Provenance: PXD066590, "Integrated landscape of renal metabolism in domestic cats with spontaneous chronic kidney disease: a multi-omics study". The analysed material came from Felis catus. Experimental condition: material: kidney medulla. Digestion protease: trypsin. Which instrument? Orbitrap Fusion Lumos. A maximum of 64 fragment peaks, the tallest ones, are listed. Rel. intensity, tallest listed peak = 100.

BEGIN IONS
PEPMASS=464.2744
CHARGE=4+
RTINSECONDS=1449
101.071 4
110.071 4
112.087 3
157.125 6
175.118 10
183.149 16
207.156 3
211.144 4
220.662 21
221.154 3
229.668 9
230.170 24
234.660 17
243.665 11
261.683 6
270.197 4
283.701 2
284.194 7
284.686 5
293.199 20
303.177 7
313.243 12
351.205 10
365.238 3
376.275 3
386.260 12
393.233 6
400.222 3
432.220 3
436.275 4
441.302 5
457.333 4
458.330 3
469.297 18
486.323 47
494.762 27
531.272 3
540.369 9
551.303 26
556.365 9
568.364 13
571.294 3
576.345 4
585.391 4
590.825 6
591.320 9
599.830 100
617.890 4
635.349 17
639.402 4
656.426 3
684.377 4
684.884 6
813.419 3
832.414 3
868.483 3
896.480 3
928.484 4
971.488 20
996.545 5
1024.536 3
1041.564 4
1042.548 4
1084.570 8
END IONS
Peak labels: 175.118 y1 +R, 303.177 y3 +GA, 432.220 y4 +E, 351.205 y6++ +LR, 494.762 y9++ +GTE, 551.303 y10++ +L, 599.830 y11++ +P, 400.222 y11+++, 635.349 y12++ +A, 684.884 y13++ +V, 486.323 b2 +QK(tmt), 243.665 b2++, 585.391 b3 +V, 293.199 b3++, 656.426 b4 +A, 571.294 y5-NH3, 684.377 y6-NH3, 813.419 y7-NH3, 971.488 y9-NH3, 1084.570 y10-NH3, 590.825 y11-H2O++, 591.320 y11-NH3++, 469.297 b2-NH3, 234.660 b2-H2O++, 568.364 b3-NH3, 284.194 b3-H2O++, 284.686 b3-NH3++, 639.402 b4-NH3, 101.071 a1, 458.330 a2, 183.149 internal-PL-CO, 211.144 internal-PL, 457.333 internal-K(tmt)V, 112.087 immonium R-NH3, 230.170 whole tag
Putative IDs:
1. QK(tmt)VAPLGTELREGAR (confident, 99%)
Calculated mass: 1853.0686 Da; Matched intensity: 75%; Bonds covered: 9 of 14; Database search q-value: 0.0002; Taxon: Felis catus; Observed mass: 1853.068 Da; Order not fixed by the main ion series: Q1-K2, G7-E9, L10-R11, G13-A14